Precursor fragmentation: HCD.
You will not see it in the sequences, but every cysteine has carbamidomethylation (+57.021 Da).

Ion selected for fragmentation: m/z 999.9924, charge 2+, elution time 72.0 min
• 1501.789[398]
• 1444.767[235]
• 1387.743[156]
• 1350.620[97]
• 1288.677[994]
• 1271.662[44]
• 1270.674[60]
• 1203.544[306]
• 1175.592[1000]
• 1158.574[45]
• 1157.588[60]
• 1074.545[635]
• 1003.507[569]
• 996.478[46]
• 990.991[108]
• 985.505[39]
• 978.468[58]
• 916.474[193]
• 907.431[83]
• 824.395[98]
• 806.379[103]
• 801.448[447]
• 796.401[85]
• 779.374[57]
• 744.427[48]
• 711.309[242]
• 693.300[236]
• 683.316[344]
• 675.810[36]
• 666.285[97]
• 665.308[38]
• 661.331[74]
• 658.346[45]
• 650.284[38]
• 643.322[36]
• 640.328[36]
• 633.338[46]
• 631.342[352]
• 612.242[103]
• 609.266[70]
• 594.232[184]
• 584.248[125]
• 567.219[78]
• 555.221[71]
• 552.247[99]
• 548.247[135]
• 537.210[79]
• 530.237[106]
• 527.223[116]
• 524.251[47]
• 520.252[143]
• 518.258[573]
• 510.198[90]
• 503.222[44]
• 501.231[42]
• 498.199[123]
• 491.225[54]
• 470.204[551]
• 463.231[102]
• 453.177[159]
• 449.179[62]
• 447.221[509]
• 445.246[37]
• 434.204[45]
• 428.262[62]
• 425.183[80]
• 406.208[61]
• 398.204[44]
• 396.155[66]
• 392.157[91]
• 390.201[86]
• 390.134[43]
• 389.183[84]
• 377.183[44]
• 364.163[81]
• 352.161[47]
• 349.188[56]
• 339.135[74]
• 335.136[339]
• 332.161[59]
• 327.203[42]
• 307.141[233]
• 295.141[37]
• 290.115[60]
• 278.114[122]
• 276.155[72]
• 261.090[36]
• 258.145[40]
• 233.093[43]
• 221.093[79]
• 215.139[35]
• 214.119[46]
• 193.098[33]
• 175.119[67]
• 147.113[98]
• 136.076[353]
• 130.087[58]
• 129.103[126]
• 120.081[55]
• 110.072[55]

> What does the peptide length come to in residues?
21 residues in total.

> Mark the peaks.
ion	m/z
y1 +K	147.113
y2 +E	276.155
y3 +N	390.201
y4 +G	447.221
y5 +A	518.258
y6 +L	631.342
y7 +L	744.427
y8 +G	801.448
y9 +D	916.474
y10 +S	1003.507
y11 +A	1074.545
y12 +T	1175.592
y13 +L	1288.677
y14 +V	1387.743
y15 +G	1444.767
y16 +G	1501.789
b2 +YG	221.093
b3 +G	278.114
b4 +G	335.136
b5 +Y	498.199
b6 +G	555.221
b7 +G	612.242
b8 +V	711.309
b9 +L	824.395
b11 +TA	996.478
y1-18	129.103
y1-17	130.087
y2-18	258.145
y5-17	501.231
y10-18	985.505
y12-18	1157.588
y12-17	1158.574
y13-18	1270.674
b6-18	537.210
b7-18	594.232
b8-18	693.300
b9-18	806.379
b10-18	907.431
b11-18	978.468
a2	193.098
a4	307.141
a5	470.204
a6	527.223
a7	584.248
a8	683.316
a9	796.401
precursor-18^2+	990.991
int. GGV	214.119
int. LT	215.139
int. GGVL	327.203
int. YGGV	377.183
imm Y	136.076

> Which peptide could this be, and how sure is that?
YGGGYGGVLTASDGLLAGNEK (confident)

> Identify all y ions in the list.
y1, y2, y3, y4, y5, y6, y7, y8, y9, y10, y11, y12, y13, y14, y15 and y16.